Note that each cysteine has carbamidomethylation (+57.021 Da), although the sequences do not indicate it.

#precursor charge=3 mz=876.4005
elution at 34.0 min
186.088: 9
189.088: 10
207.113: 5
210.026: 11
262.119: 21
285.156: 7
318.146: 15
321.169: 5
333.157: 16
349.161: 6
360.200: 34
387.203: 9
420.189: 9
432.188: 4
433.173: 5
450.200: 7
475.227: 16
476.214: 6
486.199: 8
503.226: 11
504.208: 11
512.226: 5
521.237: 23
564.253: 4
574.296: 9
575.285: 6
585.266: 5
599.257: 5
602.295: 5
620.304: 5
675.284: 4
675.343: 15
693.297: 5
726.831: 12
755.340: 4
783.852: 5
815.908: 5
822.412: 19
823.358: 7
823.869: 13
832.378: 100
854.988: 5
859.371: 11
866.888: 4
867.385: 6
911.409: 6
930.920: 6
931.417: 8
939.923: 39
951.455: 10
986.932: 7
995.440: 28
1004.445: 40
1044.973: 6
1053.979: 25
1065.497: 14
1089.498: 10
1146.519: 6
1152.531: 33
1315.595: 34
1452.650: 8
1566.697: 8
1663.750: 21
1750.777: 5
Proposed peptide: TSFNAVEGASPGGHYSNEFTVDNAR, confident, 99%
Molecular formula: C112H163N33O41
Precursor error: +4.3 ppm
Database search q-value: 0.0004
Protein's organism: Candidatus Nitrospira
Order not fixed by the main ion series: T1-S2, N23-R25
Fragment annotation: 360.200 (y3 +NAR), 475.227 (y4 +D), 574.296 (y5 +V), 675.343 (y6 +T), 822.412 (y7 +F), 951.455 (y8 +E), 1065.497 (y9 +N), 1152.531 (y10 +S), 1315.595 (y11 +Y), 1452.650 (y12 +H), 726.831 (y12^2), 755.340 (y13^2 +G), 1566.697 (y14 +G), 783.852 (y14^2), 1663.750 (y15 +P), 832.378 (y15^2), 1750.777 (y16 +S), 911.409 (y17^2 +A), 939.923 (y18^2 +G), 1004.445 (y19^2 +E), 1053.979 (y20^2 +V), 1089.498 (y21^2 +A), 1146.519 (y22^2 +N), 189.088 (b2 +TS), 450.200 (b4 +FN), 521.237 (b5 +A), 620.304 (b6 +V), 823.869 (y15-NH3^2), 866.888 (y16-H2O^2), 867.385 (y16-NH3^2), 930.920 (y18-H2O^2), 931.417 (y18-NH3^2), 995.440 (y19-H2O^2), 1044.973 (y20-H2O^2), 318.146 (b3-H2O), 432.188 (b4-H2O), 433.173 (b4-NH3), 503.226 (b5-H2O), 504.208 (b5-NH3), 602.295 (b6-H2O), 186.088 (internal-NA), 262.119 (internal-FN), 285.156 (internal-NAV), 333.157 (internal-FNA), 349.161 (internal-PGGH), 420.189 (internal-SFNA), 512.226 (internal-PGGHY), 599.257 (internal-PGGHYS)

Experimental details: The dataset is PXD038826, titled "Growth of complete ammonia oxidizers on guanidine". Sample from Candidatus Nitrospira inopinata. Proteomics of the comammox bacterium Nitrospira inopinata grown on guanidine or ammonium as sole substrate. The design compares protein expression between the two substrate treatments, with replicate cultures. Digestion: trypsin. Run on Q Exactive HF, fragmented with HCD.